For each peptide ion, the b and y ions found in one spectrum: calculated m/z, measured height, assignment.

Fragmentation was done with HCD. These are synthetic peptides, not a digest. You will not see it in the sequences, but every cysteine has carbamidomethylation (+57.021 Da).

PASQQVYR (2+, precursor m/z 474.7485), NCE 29
  169.097 / 370 "b2"
  175.119 / 410 "y1"
  256.129 / 90 "b3"
  338.182 / 130 "y2"
  384.188 / 30 "b4"
  390.704 / 20 "y6^2+"
  437.251 / 150 "y3"
  565.309 / 270 "y4"
  611.315 / 20 "b6"
  693.368 / 190 "y5"
  780.400 / 999 "y6"
  851.437 / 719 "y7"

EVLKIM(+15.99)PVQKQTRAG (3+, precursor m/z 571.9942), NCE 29
  229.118 / 606 "b2"
  303.178 / 107 "y3"
  330.693 / 143 "y6^2+"
  342.202 / 71 "b3"
  394.722 / 71 "y7^2+"
  404.225 / 178 "y4"
  470.297 / 36 "b4"
  492.783 / 464 "y9^2+"
  532.284 / 464 "y5"
  583.381 / 71 "b5"
  622.843 / 892 "y11^2+"
  660.379 / 392 "y6"
  686.890 / 856 "y12^2+"
  730.417 / 107 "b6"
  743.432 / 999 "y13^2+"
  788.437 / 535 "y7"
  984.559 / 250 "y9"

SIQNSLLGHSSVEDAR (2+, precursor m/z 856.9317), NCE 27
  175.119 / 90 "y1"
  201.123 / 70 "b2"
  246.156 / 849 "y2"
  329.182 / 110 "b3"
  361.183 / 80 "y3"
  443.225 / 70 "b4"
  479.223 / 20 "y9^2+"
  490.226 / 90 "y4"
  530.257 / 150 "b5"
  589.294 / 40 "y5"
  592.307 / 40 "y11^2+"
  635.823 / 80 "y12^2+"
  643.341 / 90 "b6"
  676.326 / 140 "y6"
  692.844 / 210 "y13^2+"
  756.425 / 60 "b7"
  756.874 / 440 "y14^2+"
  763.358 / 340 "y7"
  813.446 / 60 "b8"
  900.417 / 330 "y8"
  950.505 / 150 "b9"
  957.438 / 999 "y9"
  1037.537 / 80 "b10"
  1070.522 / 539 "y10"
  1124.569 / 20 "b11"
  1183.607 / 140 "y11"
  1223.638 / 60 "b12"
  1270.639 / 130 "y12"
  1352.680 / 50 "b13"
  1384.682 / 160 "y13"
  1467.707 / 360 "b14"
  1512.740 / 60 "y14"
  1538.745 / 20 "b15"

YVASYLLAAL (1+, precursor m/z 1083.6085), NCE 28
  203.139 / 50 "y2"
  263.139 / 220 "b2"
  274.176 / 60 "y3"
  334.176 / 360 "b3"
  387.260 / 70 "y4"
  421.208 / 320 "b4"
  500.344 / 110 "y5"
  584.271 / 410 "b5"
  663.408 / 30 "y6"
  697.356 / 999 "b6"
  810.440 / 599 "b7"
  881.477 / 559 "b8"
  952.514 / 240 "b9"

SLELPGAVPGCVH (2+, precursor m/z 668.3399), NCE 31
  156.077 / 100 "y1"
  201.123 / 579 "b2"
  255.145 / 20 "y2"
  330.166 / 949 "b3"
  415.176 / 40 "y3"
  443.250 / 90 "b4"
  447.219 / 310 "y9^2+"
  472.197 / 30 "y4"
  503.761 / 60 "y10^2+"
  569.250 / 999 "y5"
  668.318 / 110 "y6"
  739.356 / 110 "y7"
  767.430 / 20 "b8"
  796.377 / 80 "y8"
  893.430 / 819 "y9"
  1006.514 / 20 "y10"

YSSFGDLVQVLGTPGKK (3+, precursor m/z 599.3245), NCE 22
  251.103 / 380 "b2"
  338.135 / 20 "b3"
  350.721 / 20 "y7^2+"
  400.255 / 10 "y8^2+"
  429.282 / 40 "y4"
  464.285 / 30 "y9^2+"
  485.203 / 10 "b4"
  513.819 / 20 "y10^2+"
  530.330 / 20 "y5"
  570.361 / 30 "y11^2+"
  627.874 / 30 "y12^2+"
  656.385 / 270 "y13^2+"
  700.435 / 70 "y7"
  729.919 / 200 "y14^2+"
  770.336 / 30 "b7"
  773.435 / 999 "y15^2+"
  799.504 / 50 "y8"
  816.951 / 390 "y16^2+"
  869.404 / 10 "b8"
  927.562 / 30 "y9"
  997.463 / 30 "b9"
  1096.531 / 20 "b10"

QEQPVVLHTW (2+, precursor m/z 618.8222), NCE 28
  205.097 / 50 "y1"
  258.108 / 290 "b2"
  306.145 / 170 "y2"
  386.167 / 250 "b3"
  426.242 / 330 "y7^2+"
  443.204 / 250 "y3"
  490.272 / 10 "y8^2+"
  516.777 / 40 "b9^2+"
  556.288 / 260 "y4"
  582.288 / 20 "b5"
  655.356 / 350 "y5"
  681.357 / 20 "b6"
  754.425 / 100 "y6"
  794.441 / 10 "b7"
  851.477 / 999 "y7"
  931.500 / 20 "b8"
  979.536 / 90 "y8"
  1108.579 / 40 "y9"

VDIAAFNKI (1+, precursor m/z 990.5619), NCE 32
  215.103 / 209 "b2"
  260.197 / 659 "y2"
  328.187 / 889 "b3"
  374.240 / 867 "y3"
  399.224 / 834 "b4"
  470.261 / 999 "b5"
  521.308 / 768 "y4"
  592.345 / 648 "y5"
  617.329 / 318 "b6"
  663.382 / 296 "y6"
  731.372 / 143 "b7"
  776.466 / 351 "y7"
  859.467 / 99 "b8"
  891.493 / 55 "y8"

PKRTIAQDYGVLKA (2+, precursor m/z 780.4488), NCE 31
  218.150 / 749 "y2"
  226.155 / 30 "b2"
  331.234 / 380 "y3"
  382.256 / 60 "b3"
  430.302 / 30 "y4"
  455.759 / 50 "b8^2+"
  487.324 / 70 "y5"
  537.291 / 70 "b9^2+"
  565.801 / 569 "b10^2+"
  596.388 / 40 "b5"
  615.336 / 999 "b11^2+"
  650.387 / 360 "y6"
  667.425 / 70 "b6"
  671.878 / 759 "b12^2+"
  735.925 / 360 "b13^2+"
  795.484 / 110 "b7"
  893.473 / 40 "y8"
  910.510 / 599 "b8"
  1073.574 / 70 "b9"
  1130.595 / 190 "b10"
  1229.664 / 629 "b11"
  1342.748 / 440 "b12"

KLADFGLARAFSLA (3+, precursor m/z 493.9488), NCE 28
  203.139 / 80 "y2"
  242.186 / 20 "b2"
  290.171 / 10 "y3"
  428.250 / 50 "b4"
  486.785 / 20 "b9^2+"
  522.303 / 50 "b10^2+"
  575.319 / 30 "b5"
  595.838 / 160 "b11^2+"
  632.340 / 70 "b6"
  639.354 / 999 "b12^2+"
  664.378 / 20 "y6"
  695.896 / 470 "b13^2+"
  735.415 / 30 "y7"
  745.424 / 20 "b7"

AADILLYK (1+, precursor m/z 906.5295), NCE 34
  143.081 / 30 "b2"
  147.113 / 150 "y1"
  258.108 / 609 "b3"
  310.176 / 380 "y2"
  371.193 / 999 "b4"
  423.260 / 390 "y3"
  484.277 / 929 "b5"
  536.344 / 230 "y4"
  597.361 / 230 "b6"
  649.428 / 110 "y5"
  760.424 / 30 "b7"
  764.455 / 20 "y6"

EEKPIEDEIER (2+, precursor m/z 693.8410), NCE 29
  175.119 / 50 "y1"
  259.092 / 20 "b2"
  304.162 / 10 "y2"
  417.246 / 30 "y3"
  500.751 / 100 "y8^2+"
  546.288 / 70 "y4"
  564.798 / 170 "y9^2+"
  629.320 / 10 "y10^2+"
  661.315 / 70 "y5"
  790.358 / 130 "y6"
  903.442 / 80 "y7"
  1000.495 / 999 "y8"
  1128.589 / 30 "y9"

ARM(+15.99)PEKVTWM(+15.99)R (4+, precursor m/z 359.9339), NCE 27
  175.119 / 275 "y1"
  188.094 / 275 "b3^2+"
  228.146 / 632 "b2"
  254.620 / 41 "y3^2+"
  305.144 / 31 "y4^2+"
  322.154 / 999 "y2"
  354.852 / 71 "y8^3+"
  365.189 / 51 "b6^2+"
  372.527 / 10 "b9^3+"
  375.181 / 387 "b3"
  414.723 / 184 "b7^2+"
  418.726 / 122 "y6^2+"
  455.897 / 71 "y10^3+"
  465.247 / 143 "b8^2+"
  483.247 / 41 "y7^2+"
  508.234 / 285 "y3"
  531.774 / 143 "y8^2+"
  601.276 / 133 "b5"
  609.281 / 163 "y4"
  708.350 / 82 "y5"
  729.371 / 61 "b6"
  836.445 / 41 "y6"
  965.487 / 10 "y7"

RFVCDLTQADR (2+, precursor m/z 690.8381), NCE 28
  175.119 / 999 "y1"
  678.303 / 999 "b5"
  703.373 / 999 "y6"
  1206.557 / 749 "b10"
  1224.568 / 250 "y10"